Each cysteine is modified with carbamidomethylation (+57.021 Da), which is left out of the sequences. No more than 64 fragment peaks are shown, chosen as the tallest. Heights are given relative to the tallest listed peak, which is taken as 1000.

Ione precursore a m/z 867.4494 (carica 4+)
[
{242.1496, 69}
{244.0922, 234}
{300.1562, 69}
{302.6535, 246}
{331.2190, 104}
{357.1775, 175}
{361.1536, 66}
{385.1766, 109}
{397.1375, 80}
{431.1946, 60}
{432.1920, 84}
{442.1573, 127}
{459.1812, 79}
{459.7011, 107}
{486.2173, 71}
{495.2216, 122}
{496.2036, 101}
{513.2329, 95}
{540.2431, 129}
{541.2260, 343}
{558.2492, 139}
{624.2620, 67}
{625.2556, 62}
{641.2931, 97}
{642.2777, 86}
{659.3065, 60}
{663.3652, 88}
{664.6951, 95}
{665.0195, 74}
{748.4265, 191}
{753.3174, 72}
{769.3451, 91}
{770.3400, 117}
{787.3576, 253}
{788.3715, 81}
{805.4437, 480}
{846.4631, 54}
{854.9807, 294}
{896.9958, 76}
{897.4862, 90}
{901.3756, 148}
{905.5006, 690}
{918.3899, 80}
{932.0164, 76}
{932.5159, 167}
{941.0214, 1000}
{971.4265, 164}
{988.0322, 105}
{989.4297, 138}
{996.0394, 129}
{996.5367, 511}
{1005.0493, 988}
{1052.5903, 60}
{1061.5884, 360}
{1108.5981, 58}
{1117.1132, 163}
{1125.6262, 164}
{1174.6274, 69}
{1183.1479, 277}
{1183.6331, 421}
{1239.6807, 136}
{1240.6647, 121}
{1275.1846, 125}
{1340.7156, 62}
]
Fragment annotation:
331.2190: y2 +RR
663.3652: y11++
748.4265: y13++ +GL
805.4437: y14++ +N
854.9807: y15++ +V
905.5006: y16++ +T
941.0214: y17++ +A
1005.0493: y18++ +Q
1061.5884: y19++ +L
1125.6262: y20++ +Q
1183.1479: y21++ +D
1239.6807: y22++ +I
1275.1846: y23++ +A
1340.7156: y24++ +M
459.1812: b4
558.2492: b5 +V
659.3065: b6 +T
787.3576: b7 +Q
918.3899: b8 +M
989.4297: b9 +A
846.4631: y15-NH3++
896.9958: y16-NH3++
932.0164: y17-H2O++
932.5159: y17-NH3++
996.0394: y18-H2O++
996.5367: y18-NH3++
1052.5903: y19-H2O++
1117.1132: y20-NH3++
1174.6274: y21-NH3++
442.1573: b4-NH3
540.2431: b5-H2O
541.2260: b5-NH3
641.2931: b6-H2O
642.2777: b6-NH3
769.3451: b7-H2O
770.3400: b7-NH3
901.3756: b8-NH3
971.4265: b9-H2O
242.1496: int QL
244.0922: int DQ
300.1562: int AID
357.1775: int IDQ
361.1536: int TQM
431.1946: int MAID
432.1920: int TQMA
Proposed sequence: QTDNVTQMAIDQLQATVNGLHSTLLSLNERR [0.99]
PTMs: none
Chemical formula: C144H244N46O51S
Cleavages seen: 17 of 30
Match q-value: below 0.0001
Protein's organism: Echinococcus multilocularis
Measured neutral mass: 3465.768 Da

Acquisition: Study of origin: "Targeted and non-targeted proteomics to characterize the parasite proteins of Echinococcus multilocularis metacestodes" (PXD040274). The specimen is from Echinococcus multilocularis. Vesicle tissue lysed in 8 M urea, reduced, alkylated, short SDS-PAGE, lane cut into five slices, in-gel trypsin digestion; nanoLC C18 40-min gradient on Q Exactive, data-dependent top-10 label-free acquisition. Sample details: material: metacestode vesicle tissue; method: nanoLC C18, Q Exactive, data-dependent label-free. Digestion enzyme: trypsin. Peptide fragmentation: HCD.